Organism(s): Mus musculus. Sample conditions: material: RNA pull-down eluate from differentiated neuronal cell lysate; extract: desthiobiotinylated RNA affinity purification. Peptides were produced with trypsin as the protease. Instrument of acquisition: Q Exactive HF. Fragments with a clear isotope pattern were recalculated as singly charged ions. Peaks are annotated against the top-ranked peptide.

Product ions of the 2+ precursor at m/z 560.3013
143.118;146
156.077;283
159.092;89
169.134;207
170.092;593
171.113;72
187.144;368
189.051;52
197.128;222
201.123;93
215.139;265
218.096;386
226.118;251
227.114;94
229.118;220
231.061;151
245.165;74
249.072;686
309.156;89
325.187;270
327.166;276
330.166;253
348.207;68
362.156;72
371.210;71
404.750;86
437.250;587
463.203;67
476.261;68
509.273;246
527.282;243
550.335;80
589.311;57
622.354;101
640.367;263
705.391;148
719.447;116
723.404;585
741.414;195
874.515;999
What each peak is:
- y_1, 156.077
- y_2, 227.114
- y_4, 437.250
- y_5, 550.335
- y_8, 874.515
- a_2, 218.096
- PVQ internal, 325.187
Sequence: NMPVQLPLAH 99%
Mods: none
Elemental formula: C50H82N14O13S
Theoretical neutral mass: 1118.5906 Da
Bond coverage: 5 of 9
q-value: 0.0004
Observed mass: 1118.588 Da
Termini: one end was not made by the enzyme